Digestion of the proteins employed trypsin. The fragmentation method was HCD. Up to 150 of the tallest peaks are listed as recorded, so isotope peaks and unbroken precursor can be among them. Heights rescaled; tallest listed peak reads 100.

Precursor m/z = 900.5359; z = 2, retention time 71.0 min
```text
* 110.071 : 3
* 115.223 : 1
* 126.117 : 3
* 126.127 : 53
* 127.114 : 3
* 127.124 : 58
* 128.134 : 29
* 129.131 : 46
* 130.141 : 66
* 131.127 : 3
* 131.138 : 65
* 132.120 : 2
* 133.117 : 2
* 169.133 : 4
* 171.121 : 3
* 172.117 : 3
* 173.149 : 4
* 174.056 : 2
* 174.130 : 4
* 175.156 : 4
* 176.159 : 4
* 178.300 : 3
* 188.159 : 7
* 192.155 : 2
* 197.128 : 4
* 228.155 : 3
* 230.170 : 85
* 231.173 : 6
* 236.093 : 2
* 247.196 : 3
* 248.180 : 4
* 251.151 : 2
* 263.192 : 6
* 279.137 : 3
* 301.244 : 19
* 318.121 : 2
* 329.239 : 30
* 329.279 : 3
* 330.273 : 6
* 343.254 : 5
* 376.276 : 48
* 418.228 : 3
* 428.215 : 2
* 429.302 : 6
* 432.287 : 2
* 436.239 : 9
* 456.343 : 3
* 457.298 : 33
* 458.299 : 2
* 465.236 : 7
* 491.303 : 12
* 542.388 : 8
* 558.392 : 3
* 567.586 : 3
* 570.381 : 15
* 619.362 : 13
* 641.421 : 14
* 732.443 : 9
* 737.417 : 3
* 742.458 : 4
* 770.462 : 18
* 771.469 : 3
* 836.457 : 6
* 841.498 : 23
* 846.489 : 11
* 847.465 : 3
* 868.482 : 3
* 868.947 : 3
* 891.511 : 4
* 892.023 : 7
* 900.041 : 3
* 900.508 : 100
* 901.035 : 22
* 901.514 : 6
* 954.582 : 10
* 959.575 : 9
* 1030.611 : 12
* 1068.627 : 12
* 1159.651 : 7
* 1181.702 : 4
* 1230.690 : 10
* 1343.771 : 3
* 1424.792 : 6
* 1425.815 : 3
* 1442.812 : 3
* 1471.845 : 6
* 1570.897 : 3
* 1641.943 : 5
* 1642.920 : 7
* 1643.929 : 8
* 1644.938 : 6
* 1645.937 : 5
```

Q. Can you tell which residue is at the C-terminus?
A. K (lysine).

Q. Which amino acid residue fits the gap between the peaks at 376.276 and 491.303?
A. Spacing 115.027 -> aspartate (D), residue mass 115.027.

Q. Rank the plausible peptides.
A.
- [+229.1629]-VQIAEAINLQDK[+229.1629] - very strong

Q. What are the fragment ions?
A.
- tag reporter, 126.117
- tag reporter, 126.127
- tag reporter, 127.124
- tag reporter, 128.134
- tag reporter, 129.131
- tag reporter, 130.141
- tag reporter, 131.138
- cleaved tag, 230.170
- cleaved tag M+1, 231.173
- a1, 301.244
- b1, 329.239
- y1, 376.276
- int EAIN, 428.215
- a2, 429.302
- b2, 457.298
- b2 M+1, 458.299
- y2, 491.303
- a3, 542.388
- b3, 570.381
- y3, 619.362
- b4, 641.421
- y4, 732.443
- b5, 770.462
- b5 M+1, 771.469
- b6, 841.498
- y5, 846.489
- p-NH3++, 892.023
- b7, 954.582
- y6, 959.575
- y7, 1030.611
- b8, 1068.627
- y8, 1159.651
- b9, 1181.702
- y9, 1230.690
- y10, 1343.771
- b11, 1424.792
- y11, 1471.845

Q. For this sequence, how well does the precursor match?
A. The m/z calculates to 900.5352, so the error is +0.8 ppm.

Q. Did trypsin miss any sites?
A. No.